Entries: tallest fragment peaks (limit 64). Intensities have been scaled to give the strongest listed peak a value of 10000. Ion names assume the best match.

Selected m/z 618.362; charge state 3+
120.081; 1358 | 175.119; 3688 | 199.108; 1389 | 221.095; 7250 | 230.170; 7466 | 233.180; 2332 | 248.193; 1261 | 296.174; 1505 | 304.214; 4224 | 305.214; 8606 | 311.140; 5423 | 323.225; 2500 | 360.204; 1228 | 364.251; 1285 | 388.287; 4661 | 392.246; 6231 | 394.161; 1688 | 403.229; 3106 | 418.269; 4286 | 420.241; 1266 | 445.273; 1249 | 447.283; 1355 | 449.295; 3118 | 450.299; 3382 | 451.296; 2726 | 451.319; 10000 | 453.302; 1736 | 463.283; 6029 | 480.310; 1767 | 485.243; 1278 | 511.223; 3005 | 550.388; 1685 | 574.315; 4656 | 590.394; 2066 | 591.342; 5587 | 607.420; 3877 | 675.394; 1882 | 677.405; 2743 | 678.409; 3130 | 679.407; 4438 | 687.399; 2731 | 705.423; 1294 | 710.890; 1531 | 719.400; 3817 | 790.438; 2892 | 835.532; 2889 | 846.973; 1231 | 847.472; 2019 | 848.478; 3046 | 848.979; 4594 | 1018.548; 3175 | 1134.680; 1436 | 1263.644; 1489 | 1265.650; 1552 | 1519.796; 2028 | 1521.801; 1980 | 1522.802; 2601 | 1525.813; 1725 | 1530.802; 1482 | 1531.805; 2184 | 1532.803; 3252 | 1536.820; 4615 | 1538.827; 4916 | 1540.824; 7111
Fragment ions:
ion	m/z
y_1	451.319
y_2	607.420
y_2^2	304.214
y_4	835.532
y_4^2	418.269
y_7	1134.680
b_1	392.246
b_2	463.283
b_3	591.342
b_4	719.400
b_5	790.438
b_7	1018.548
y_2-NH3	590.394
y_3-NH3	705.423
b_2-H2O	445.273
b_3-NH3	574.315
a_1	364.251
intact tag	305.214
Likeliest peptide: (tmtpro)-SAQQALDLDRK(tmtpro) - very high
PTMs: a TMTpro tag on the N-terminus and a TMTpro tag on K11
Calculated monoisotopic mass: 1852.0664 Da
Cleavages seen: 8 of 10
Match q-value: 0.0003
Protein match: Spliceosome associated factor 3, U4/U6 recycling protein (Sart3, D3ZAS8)
Residues: 774-784
Organism: Rattus norvegicus
Observed mass: 1852.064 Da

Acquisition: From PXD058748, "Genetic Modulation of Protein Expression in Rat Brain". The sample analysed here came from Rattus norvegicus. Recorded for this sample: material: whole brain. Digestion was done with trypsin. Peptides were fragmented with HCD and the spectra were recorded on Orbitrap Fusion.